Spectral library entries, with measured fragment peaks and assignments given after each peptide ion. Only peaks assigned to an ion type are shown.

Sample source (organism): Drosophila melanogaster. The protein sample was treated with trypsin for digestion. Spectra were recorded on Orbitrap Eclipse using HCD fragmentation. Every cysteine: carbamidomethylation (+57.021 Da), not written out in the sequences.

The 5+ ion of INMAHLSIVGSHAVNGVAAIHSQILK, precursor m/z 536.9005
[209.104, 22] int AH
[211.108, 13] b(2)-17
[218.096, 15] int NM-28
[228.135, 26] b(2)
[246.091, 19] int NM
[251.151, 17] int HL
[260.198, 21] y(2)
[271.141, 12] int VNG
[340.144, 17] int MAH
[353.158, 13] int HSQ
[363.220, 41] y(6)^2
[419.762, 12] y(7)^2
[454.188, 18] int NMAH
[455.281, 12] y(8)^2
[466.242, 17] int IHSQ
[490.799, 21] y(9)^2
[567.272, 25] b(5)
[567.986, 13] y(17)^3
[588.373, 59] y(5)
[601.010, 12] y(18)^3
[625.866, 14] y(12)^2
[667.715, 14] y(20)^3
[710.919, 13] y(14)^2
[725.432, 100] y(6)
[749.379, 12] b(7)-18
[767.389, 14] b(7)
[838.516, 31] y(7)
[851.471, 13] y(17)^2
[909.553, 33] y(8)
[980.590, 56] y(9)
[1250.724, 13] y(12)
Reliability: high, 99%

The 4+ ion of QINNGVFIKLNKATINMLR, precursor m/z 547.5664
[175.119, 30] y(1)
[200.139, 24] int KA
[214.155, 38] a(2)
[225.123, 11] b(2)-17
[228.134, 13] int IN
[229.093, 19] int NN
[242.150, 11] b(2)
[242.186, 13] int IK
[286.115, 19] int NNG
[288.203, 12] y(2)
[338.183, 10] b(3)-18
[339.165, 12] b(3)-17
[419.243, 16] y(3)
[509.246, 49] b(5)-18
[521.313, 24] y(13)^3
[530.801, 16] y(9)^2
[533.286, 77] y(4)
[543.064, 33] parent-18^4
[543.315, 41] parent-17^4
[573.342, 14] y(15)^3
[587.342, 23] y(10)^2
[608.315, 44] b(6)-18
[642.880, 10] y(11)-17^2
[646.369, 54] y(5)
[651.389, 65] y(11)^2
[707.930, 27] y(12)^2
[708.432, 28] y(12)^2 M+1
[747.417, 100] y(6)
[755.382, 31] b(7)-18
[772.953, 13] y(13)-17^2
[781.464, 71] y(13)^2
[818.454, 76] y(7)
[830.999, 14] y(14)^2
[946.550, 20] y(8)
[1060.594, 23] y(9)
[1173.676, 25] y(10)
Reliability: high, 99%

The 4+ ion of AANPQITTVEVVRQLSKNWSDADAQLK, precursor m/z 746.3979
[159.091, 41] Imm-W
[257.125, 35] b(3)
[339.202, 34] int PQI
[459.292, 39] y(4)
[645.355, 28] y(6)
[678.362, 39] b(7)-18
[682.366, 63] y(24)^4
[682.617, 100] y(24)^4 M+1
[682.867, 89] y(24)^4 M+2
[760.384, 25] y(7)
[763.072, 29] y(20)^3
[796.755, 46] y(21)^3
[834.448, 54] y(22)^3
[847.415, 56] y(8)
[877.133, 21] y(23)^3
[909.484, 67] y(24)^3
[947.505, 20] y(25)^3
[1033.494, 30] y(9)
[1044.048, 33] y(18)^2
[1144.100, 33] y(20)^2
[1147.538, 23] y(10)
[1194.628, 67] y(21)^2
[1251.169, 41] y(22)^2
Reliability: high, 99%